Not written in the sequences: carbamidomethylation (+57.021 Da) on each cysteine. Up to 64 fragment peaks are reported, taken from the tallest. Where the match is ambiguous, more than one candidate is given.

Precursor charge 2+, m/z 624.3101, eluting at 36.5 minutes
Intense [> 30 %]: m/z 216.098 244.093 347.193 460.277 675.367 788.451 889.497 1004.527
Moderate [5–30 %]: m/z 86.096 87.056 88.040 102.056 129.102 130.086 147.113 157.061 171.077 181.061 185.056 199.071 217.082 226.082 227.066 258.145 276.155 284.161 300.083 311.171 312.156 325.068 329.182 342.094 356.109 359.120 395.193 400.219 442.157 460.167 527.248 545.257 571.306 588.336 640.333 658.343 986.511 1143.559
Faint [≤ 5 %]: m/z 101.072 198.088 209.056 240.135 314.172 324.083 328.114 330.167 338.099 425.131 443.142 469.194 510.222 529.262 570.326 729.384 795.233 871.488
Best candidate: NEDTLSQIAEK
Certainty: secure, 99%
Other contenders: none
Formula: C51H86N14O22; Calculated mass: 1246.6041 Da; Error: +1.2 ppm; Bonds covered: 9 of 10; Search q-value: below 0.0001; From protein: LysM domain protein (FUT82_15720, A0A0B7H2T3); Position in protein: 75-85; Observed mass: 1246.606 Da; Order taken from the database: N1-E2
Annotation:
675.37 → y6
1004.53 → y9
216.10 → a2
347.19 → y3
889.50 → y8
788.45 → y7
244.09 → b2
460.28 → y4
199.07 → int. DT-H2O
226.08 → b2-H2O
88.04 → immonium D
102.06 → immonium E
329.18 → y3-H2O
147.11 → y1
87.06 → a1
986.51 → y9-H2O
276.16 → y2
588.34 → y5
227.07 → b2-NH3
258.15 → y2-H2O
86.10 → immonium L/I
359.12 → b3
460.17 → b4
442.16 → b4-H2O
658.34 → y6-NH3
217.08 → int. DT
342.09 → b3-NH3
571.31 → y5-NH3
129.10 → y1-H2O
400.22 → int. SQIA
130.09 → y1-NH3
101.07 → immonium Q
443.14 → b4-NH3
570.33 → y5-H2O
330.17 → y3-NH3
871.49 → y8-H2O
314.17 → int. IAE

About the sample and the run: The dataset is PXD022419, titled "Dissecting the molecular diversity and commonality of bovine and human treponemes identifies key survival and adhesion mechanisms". Digestion enzyme: trypsin. Which instrument? Q Exactive.